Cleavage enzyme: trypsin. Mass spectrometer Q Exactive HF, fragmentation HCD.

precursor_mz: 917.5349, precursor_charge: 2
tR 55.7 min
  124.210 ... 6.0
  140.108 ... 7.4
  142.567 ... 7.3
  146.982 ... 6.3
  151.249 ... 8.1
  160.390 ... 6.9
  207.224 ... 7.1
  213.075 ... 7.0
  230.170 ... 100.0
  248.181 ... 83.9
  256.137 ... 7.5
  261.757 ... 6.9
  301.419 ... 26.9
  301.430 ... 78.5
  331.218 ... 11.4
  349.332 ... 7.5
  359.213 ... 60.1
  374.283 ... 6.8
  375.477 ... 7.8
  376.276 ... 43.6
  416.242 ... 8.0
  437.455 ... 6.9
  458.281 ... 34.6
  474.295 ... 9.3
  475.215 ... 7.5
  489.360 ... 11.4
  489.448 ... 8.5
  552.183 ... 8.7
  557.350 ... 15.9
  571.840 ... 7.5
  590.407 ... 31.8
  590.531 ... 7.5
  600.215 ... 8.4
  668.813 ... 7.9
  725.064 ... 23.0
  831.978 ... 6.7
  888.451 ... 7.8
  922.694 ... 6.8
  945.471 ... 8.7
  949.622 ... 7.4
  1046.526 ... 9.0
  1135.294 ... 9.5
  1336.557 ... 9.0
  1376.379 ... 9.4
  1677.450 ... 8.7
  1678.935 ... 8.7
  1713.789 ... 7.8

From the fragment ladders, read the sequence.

A neutral mass of 1833.055 Da follows from the precursor at m/z 917.5349 with charge 2+.

y series, reading in from the C-terminus, initial value water plus a proton (19.018):
y1 376.276: +357.258 = K(+229.16)
y2 489.360: +113.084 = L/I
y3 590.407: +101.047 = T
Gap from the last y ion to MH+: 1243.66 = a gap, left open

The b ladder begins at 1.007 (a proton) and is read from the N-terminus:
b1 359.213: +358.206 = E with the terminal +229.16
b2 458.281: +99.068 = V
b3 557.350: +99.069 = V
b? 888.451: +331.101 = a gap, left open
b? 945.471: +57.020 = G
b? 1046.526: +101.055 = T

Across the two ladders, b 1046.526 to the complement of y 590.407: 198.14 = a mass that would fit V + V

Combined: [+229.1629]-EVV[331.101]GT[198.14]TLK[+229.1629]. These steps give only the mass of each gap. Each L may be isoleucine.

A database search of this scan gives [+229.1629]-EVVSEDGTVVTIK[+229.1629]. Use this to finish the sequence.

SED accounts for the 331.101 gap (calc. 331.102).
VV accounts for the 198.14 gap (calc. 198.137).
Whole peptide: calculated 1833.050 Da, measured 1833.055.

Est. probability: 99%
Ions assigned: 230.170 is whole tag | 331.218 is a1+ | 359.213 is b1+ | 376.276 is y1+ | 458.281 is b2+ | 489.360 is y2+ | 557.350 is b3+ | 590.407 is y3+ | 888.451 is b6+ | 945.471 is b7+ | 1046.526 is b8+